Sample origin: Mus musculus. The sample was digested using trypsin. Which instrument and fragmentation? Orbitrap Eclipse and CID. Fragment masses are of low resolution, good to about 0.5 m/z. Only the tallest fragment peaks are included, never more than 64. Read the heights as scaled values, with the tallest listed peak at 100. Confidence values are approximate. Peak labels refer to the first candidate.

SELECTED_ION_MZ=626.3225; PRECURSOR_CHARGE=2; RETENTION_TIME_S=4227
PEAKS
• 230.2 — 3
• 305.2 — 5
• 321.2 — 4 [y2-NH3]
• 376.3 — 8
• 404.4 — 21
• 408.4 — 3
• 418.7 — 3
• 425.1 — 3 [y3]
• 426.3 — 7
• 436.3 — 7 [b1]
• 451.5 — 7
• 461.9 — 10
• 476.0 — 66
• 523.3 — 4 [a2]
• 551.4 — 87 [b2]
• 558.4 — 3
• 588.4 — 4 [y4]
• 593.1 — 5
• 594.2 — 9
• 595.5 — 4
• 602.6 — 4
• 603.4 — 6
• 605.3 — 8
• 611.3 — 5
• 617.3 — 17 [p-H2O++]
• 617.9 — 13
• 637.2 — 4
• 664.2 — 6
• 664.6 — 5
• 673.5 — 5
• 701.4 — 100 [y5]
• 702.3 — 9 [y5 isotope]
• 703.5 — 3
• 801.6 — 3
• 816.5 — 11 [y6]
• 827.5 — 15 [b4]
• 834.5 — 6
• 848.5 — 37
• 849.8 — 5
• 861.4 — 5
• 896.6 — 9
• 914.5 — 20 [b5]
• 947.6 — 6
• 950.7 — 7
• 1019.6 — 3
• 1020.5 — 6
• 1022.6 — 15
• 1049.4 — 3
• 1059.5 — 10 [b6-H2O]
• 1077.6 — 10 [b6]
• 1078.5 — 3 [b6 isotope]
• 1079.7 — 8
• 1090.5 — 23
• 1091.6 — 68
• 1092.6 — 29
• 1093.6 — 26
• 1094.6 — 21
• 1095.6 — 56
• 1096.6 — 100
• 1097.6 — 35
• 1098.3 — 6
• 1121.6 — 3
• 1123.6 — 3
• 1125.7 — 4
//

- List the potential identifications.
  1. (tmtpro)-MDLYSYR	0.99

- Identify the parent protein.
  Methylmalonate-semialdehyde/malonate-semialdehyde dehydrogenase [acylating], mitochondrial (Aldh6a1, Q9EQ20), residues 167 to 173.

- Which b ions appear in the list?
  b1, b2, b4, b5 and b6.